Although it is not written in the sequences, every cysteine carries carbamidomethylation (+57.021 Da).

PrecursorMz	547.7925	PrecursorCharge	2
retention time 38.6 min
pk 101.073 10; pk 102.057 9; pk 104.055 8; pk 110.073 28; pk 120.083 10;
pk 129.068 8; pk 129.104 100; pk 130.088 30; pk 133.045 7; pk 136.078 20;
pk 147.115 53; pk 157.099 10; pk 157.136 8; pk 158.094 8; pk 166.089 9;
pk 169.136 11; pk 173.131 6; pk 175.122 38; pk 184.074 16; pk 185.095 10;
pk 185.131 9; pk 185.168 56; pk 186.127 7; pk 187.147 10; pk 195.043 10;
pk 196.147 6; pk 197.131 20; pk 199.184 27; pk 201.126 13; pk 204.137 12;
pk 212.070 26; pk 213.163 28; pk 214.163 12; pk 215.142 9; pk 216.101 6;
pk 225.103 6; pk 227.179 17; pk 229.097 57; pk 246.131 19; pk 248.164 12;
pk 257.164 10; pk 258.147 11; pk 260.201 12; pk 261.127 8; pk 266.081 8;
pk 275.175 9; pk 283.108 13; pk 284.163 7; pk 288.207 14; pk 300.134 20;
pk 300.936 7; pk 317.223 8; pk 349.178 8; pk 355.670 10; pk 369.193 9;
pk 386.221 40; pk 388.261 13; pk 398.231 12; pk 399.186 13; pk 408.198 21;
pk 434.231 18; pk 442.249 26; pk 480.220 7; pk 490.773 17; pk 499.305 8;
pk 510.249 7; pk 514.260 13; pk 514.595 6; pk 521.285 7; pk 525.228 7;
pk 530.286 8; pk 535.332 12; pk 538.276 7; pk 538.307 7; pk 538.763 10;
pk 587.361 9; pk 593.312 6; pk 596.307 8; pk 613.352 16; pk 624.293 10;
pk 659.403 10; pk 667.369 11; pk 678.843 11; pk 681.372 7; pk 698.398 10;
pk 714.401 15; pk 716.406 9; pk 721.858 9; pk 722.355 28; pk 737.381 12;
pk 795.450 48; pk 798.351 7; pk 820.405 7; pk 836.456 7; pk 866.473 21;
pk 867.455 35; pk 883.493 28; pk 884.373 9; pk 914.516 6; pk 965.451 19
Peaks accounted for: 147.115 is y1 +K, 275.175 is y2 +Q, 388.261 is y3 +I, 535.332 is y4 +F, 698.398 is y5 +Y, 795.450 is y6 +P, 398.231 is y6^2, 490.773 is y8^2 +NA, 229.097 is b2 +NN, 300.134 is b3 +A, 820.405 is b7, 129.104 is y1-18, 130.088 is y1-17, 257.164 is y2-18, 258.147 is y2-17, 681.372 is y5-17, 212.070 is b2-17, 283.108 is b3-17, 408.198 is PYF internal, 521.285 is PYFI internal, 101.073 is immonium Q, 120.083 is immonium F, 136.078 is immonium Y
Shortlist:
1. NNAPYFIQK (prob. 99%)
Elemental formula: C51H75N13O14 | Mass error: +13.5 ppm | Intensity explained: 34% | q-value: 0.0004 | From protein: histidine kinase (CKN69_08245, A0A2R7ZZ88) | Protein positions: 202-210 | Order not shown by the fragments: none
Apparently also in the isolation window: QIAYHDSLTNLPNR, 3+, precursor 547.96. Ions: 175.122 is y1, 386.221 is y3, 499.305 is y4, 613.352 is y5, 714.401 is y6, 914.516 is y8

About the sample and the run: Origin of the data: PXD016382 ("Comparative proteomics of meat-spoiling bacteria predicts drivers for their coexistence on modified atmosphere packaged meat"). The sample: material: bacterial cells; medium: meat simulation medium; time: exponential growth phase. The enzyme used for digestion was trypsin. Acquisition details: instrument Q Exactive HF-X, fragmentation HCD.